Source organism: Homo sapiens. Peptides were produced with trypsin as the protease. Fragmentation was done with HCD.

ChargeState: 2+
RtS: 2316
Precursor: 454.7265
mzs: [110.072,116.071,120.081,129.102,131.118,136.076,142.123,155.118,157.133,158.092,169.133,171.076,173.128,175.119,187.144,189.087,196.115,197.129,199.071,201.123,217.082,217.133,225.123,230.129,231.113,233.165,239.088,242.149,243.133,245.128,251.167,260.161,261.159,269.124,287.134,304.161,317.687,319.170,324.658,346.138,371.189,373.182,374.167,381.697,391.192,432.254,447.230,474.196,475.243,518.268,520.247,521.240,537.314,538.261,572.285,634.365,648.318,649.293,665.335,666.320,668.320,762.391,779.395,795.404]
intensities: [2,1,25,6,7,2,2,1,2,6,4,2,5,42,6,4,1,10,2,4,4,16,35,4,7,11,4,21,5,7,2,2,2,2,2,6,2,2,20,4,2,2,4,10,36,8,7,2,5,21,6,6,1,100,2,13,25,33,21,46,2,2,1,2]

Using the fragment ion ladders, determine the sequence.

With a charge of 2+, the precursor at m/z 454.7265 amounts to 907.438 Da as a neutral molecule.

Take water plus a proton (19.018) as the start and read the y series from the C-terminus:
y1 175.119: +156.101 = R
y2 304.161: +129.042 = E
y3 391.192: +87.031 = S
y4 538.261: +147.069 = F
y5 666.320: +128.059 = Q
From the last y ion to the intact peptide (MH+): 242.13 = a gap that may be E + L/I, or K + N (this step gives no order)

b ions, from the N-terminus, starting at a proton (1.007):
b2 243.133: +242.126 = a gap that may be E + L/I, or K + N (this step gives no order)
b3 371.189: +128.056 = Q

So far the sequence reads [242.126]QFSER, with masses in place of the unread parts.

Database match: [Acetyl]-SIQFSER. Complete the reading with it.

Gap 242.126 -> [Acetyl]-SI (242.127)
Its calculated mass is 907.440 Da, and the precursor gives 907.438.

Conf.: 99%
Ion assignments: [(120.081, "immonium F"), (158.092, "y1-NH3"), (175.119, "y1"), (189.087, "int(SE-CO)"), (199.071, "int(SE-H2O)"), (217.082, "int(SE)"), (225.123, "b2-H2O"), (242.149, "int(IQ)"), (243.133, "b2"), (287.134, "y2-NH3"), (304.161, "y2"), (324.658, "y5-H2O^2"), (371.189, "b3"), (373.182, "y3-H2O"), (374.167, "y3-NH3"), (391.192, "y3"), (520.247, "y4-H2O"), (521.240, "y4-NH3"), (538.261, "y4"), (649.293, "y5-NH3"), (666.320, "y5")]